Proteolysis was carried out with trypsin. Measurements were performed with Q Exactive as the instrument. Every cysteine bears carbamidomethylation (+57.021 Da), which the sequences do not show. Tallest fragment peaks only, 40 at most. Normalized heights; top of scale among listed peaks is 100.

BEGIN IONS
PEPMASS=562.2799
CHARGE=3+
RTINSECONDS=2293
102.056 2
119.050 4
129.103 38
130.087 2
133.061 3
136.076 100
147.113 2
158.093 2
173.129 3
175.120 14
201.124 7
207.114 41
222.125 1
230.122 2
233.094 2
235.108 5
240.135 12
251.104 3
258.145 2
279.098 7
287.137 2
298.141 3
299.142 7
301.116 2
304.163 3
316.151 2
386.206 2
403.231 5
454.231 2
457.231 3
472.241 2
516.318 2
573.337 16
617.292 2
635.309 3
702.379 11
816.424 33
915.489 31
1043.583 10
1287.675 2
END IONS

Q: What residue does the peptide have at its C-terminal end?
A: Arginine, symbol R.

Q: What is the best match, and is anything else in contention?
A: AYYDEKVNEGLVER, probability 99%

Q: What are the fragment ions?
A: 102.056 (immonium E), 136.076 (immonium Y), 158.093 (y1-17), 175.120 (y1), 207.114 (a2), 235.108 (b2), 240.135 (int. EK-18), 251.104 (int. YD-28), 258.145 (int. EK), 279.098 (int. YD), 287.137 (y2-17), 301.116 (int. NEG), 304.163 (y2), 386.206 (y3-17), 403.231 (y3), 472.241 (int. DEKV), 516.318 (y4), 573.337 (y5), 702.379 (y6), 816.424 (y7), 915.489 (y8), 1043.583 (y9)